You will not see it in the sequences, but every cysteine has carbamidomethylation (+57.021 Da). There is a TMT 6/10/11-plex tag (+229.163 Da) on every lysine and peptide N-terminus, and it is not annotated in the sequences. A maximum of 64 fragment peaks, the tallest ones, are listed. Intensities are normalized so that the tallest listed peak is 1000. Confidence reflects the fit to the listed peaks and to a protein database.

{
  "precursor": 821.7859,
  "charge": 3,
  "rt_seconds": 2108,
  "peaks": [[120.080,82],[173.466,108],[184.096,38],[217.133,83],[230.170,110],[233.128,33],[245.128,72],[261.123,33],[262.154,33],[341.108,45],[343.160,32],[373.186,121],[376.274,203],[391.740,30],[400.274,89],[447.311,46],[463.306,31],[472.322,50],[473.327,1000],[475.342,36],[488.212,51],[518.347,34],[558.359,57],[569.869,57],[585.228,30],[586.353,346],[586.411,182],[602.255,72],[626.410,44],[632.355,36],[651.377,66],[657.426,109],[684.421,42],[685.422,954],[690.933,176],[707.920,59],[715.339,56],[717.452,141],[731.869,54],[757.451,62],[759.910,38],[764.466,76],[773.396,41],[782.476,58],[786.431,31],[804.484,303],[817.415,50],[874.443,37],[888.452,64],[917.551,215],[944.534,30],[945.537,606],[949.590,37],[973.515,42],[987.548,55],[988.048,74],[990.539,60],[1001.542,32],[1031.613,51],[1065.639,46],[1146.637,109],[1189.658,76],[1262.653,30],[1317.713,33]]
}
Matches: {"GLWVPYPFQN[Deamidated]NLSMLPK": "80%", "GLWVPYPFQNN[Deamidated]LSMLPK": "15%"}
The fragments leave the site open.
Species: Chaetomium thermophilum
Assigned peaks, assuming the first: 120.080 imm F, 217.133 internal-PF-CO, 230.170 whole tag, 233.128 internal-PY-CO, 245.128 internal-PF, 261.123 internal-PY, 343.160 internal-N[Deamidated]NL, 373.186 internal-PFQ, 376.274 y1+, 400.274 b2+, 473.327 y2+, 488.212 internal-PFQN[Deamidated], 558.359 a3+, 586.353 b3+, 586.411 y3+, 602.255 internal-PFQN[Deamidated]N, 657.426 a4+, 685.422 b4+, 715.339 internal-PFQN[Deamidated]NL, 717.452 y4+, 759.910 y11++, 764.466 b5-H2O+, 782.476 b5+, 804.484 y5+, 945.537 b6+, 1031.613 y7+, 1146.637 y8+, 1189.658 b8+, 1317.713 b9+

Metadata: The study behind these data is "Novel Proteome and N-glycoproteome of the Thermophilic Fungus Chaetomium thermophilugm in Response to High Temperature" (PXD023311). Species: Thermochaetoides thermophila. The sample: strain: CGMCC 3.17990; material: mycelium; medium: CCM medium; time: 3 days growth; temperature: 30, 50 and 55 °C mixed in one TMT set; fraction: 8. Protease used: trypsin. Measured on Q Exactive Plus (HCD).